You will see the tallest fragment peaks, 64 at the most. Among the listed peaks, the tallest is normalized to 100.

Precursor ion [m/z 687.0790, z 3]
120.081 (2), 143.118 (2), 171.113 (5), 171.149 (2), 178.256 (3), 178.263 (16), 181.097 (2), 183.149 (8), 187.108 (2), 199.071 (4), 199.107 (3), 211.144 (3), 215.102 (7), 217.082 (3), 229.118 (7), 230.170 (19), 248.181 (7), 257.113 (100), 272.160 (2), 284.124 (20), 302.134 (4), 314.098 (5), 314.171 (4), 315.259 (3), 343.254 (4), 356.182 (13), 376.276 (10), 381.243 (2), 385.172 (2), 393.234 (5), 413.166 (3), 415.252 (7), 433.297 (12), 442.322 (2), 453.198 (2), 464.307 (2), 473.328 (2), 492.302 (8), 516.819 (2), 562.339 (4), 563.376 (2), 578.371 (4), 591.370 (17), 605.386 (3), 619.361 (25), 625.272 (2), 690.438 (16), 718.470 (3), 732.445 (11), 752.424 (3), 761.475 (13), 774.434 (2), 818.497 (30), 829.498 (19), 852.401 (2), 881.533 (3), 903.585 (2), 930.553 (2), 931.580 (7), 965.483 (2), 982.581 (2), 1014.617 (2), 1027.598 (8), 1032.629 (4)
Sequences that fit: {"[TMT6plex]-YVVVAGITPTPLGEGK[TMT6plex]": "firm, 99%"}
Modifications: a TMT 6/10/11-plex tag on the N-terminus and a TMT 6/10/11-plex tag on K16; Elemental formula: C90[13C]8H161N19[15N]2O26; Intensity explained: 50%; Bond coverage: 15 of 15
Ion assignments:
376.276 → y1
433.297 → y2
562.339 → y3
619.361 → y4
732.445 → y5
829.498 → y6
415.252 → y6(2+)
930.553 → y7
1027.598 → y8
393.234 → b1
492.302 → b2
591.370 → b3
690.438 → b4
761.475 → b5
818.497 → b6
931.580 → b7
1032.629 → b8
1014.617 → b8-H2O
464.307 → a2
563.376 → a3
903.585 → a7
143.118 → int VA-CO
171.113 → int VA
181.097 → int TP-H2O
183.149 → int PL-CO
199.107 → int TP
211.144 → int PL
272.160 → int GIT
230.170 → whole tag

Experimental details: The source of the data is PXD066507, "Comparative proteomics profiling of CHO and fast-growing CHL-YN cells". The sample material stems from Cricetulus griseus. Sample details: tmt channels: CHO-K1-IgG cells, CHL-YN-IgG cells, lung tissue (triplicates); fraction: 23. Proteolytic enzyme: trypsin. Peptides were fragmented with HCD and the spectra were recorded on Orbitrap Fusion Lumos.